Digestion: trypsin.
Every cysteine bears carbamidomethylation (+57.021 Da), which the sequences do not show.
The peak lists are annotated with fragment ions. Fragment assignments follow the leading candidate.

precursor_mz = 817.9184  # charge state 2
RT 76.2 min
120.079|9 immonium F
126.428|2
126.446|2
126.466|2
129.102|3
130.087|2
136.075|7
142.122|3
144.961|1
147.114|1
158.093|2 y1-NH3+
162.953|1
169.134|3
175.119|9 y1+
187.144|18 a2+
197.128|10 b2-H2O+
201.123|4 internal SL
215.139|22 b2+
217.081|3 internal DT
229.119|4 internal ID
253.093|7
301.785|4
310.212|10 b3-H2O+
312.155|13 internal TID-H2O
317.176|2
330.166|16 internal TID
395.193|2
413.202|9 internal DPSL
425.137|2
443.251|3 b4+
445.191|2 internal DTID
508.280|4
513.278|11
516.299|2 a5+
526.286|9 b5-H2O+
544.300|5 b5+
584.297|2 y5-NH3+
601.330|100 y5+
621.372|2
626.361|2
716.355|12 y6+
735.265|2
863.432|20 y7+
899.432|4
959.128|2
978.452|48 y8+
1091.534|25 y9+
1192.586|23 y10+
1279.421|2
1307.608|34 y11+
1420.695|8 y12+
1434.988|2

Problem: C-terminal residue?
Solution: R, arginine.

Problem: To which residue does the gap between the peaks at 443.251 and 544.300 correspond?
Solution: The step is 101.049; threonine (T) has residue mass 101.048 and matches it.

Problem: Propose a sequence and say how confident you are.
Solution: LTIDTIDFDPSLER (confident)

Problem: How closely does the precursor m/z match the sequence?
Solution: The expected m/z is 817.9172, making the error +1.4 ppm.

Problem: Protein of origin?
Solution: Structural maintenance of chromosomes protein (SMACR_04013, A0A8S8ZMK8), residues 626 to 639.